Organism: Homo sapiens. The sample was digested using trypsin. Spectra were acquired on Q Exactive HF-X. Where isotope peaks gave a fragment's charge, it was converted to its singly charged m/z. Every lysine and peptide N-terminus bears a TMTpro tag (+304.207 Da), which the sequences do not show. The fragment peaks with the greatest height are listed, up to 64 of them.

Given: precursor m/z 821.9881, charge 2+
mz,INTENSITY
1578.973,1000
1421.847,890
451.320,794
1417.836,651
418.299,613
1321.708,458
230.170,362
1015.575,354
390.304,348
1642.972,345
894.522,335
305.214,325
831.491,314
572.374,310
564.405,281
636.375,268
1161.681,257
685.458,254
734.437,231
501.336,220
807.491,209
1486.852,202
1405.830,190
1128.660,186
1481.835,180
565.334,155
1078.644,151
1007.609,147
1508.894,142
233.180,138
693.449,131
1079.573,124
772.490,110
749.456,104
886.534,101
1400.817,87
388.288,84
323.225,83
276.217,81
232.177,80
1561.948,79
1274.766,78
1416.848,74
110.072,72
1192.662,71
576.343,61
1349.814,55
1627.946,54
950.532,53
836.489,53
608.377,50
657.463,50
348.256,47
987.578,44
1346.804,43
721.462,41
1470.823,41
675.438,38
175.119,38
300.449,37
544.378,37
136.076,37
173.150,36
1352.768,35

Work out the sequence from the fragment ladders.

Precursor at m/z 821.9881 and 2+, hence neutral mass 1641.962 Da.

y ions, from the C-terminus, starting at water plus a proton (19.018):
y1 451.320: +432.302 = K(+304.21)
y2 564.405: +113.085 = L/I
y3 693.449: +129.044 = E
y4 807.491: +114.042 = N
y5 894.522: +87.031 = S
y6 1007.609: +113.087 = L/I
y7 1078.644: +71.035 = A
Step from the last y ion to MH+: 564.32 = perhaps L/I + M(+15.99), or P + Y, after taking off the terminal +304.21 (order unknown)

Reading from the N-terminal end, the b series starts at a proton (1.007):
b1 418.299: +417.292 = L/I with the terminal +304.21
b2 565.334: +147.035 = M(+15.99)
b3 636.375: +71.041 = A
b4 749.456: +113.081 = L/I
b5 836.489: +87.033 = S
b6 950.532: +114.043 = N
b7 1079.573: +129.041 = E
b8 1192.662: +113.089 = L/I
Spacing between the final b ion and MH+ minus water: 432.30 = K(+304.21)

The matching sequence is LM(ox)ALSNEIK, which has a calculated mass of 1641.962 Da. The mass differences alone cannot distinguish L from I.

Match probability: 0.99
Peak annotations:
intact tag 305.214
a1 390.304
b1 418.299
y1 451.320
b2-CH4SO 501.336
y2 564.405
b2 565.334
b3-CH4SO 572.374
a3 608.377
b3 636.375
y3-H2O 675.438
b4-CH4SO 685.458
y3 693.449
a4 721.462
b4 749.456
b5-CH4SO 772.490
y4 807.491
b5 836.489
b6-CH4SO 886.534
y5 894.522
b6 950.532
y6 1007.609
b7-CH4SO 1015.575
y7 1078.644
b7 1079.573
b8-CH4SO 1128.660
y8-CH4SO 1161.681
b8 1192.662
p 1642.972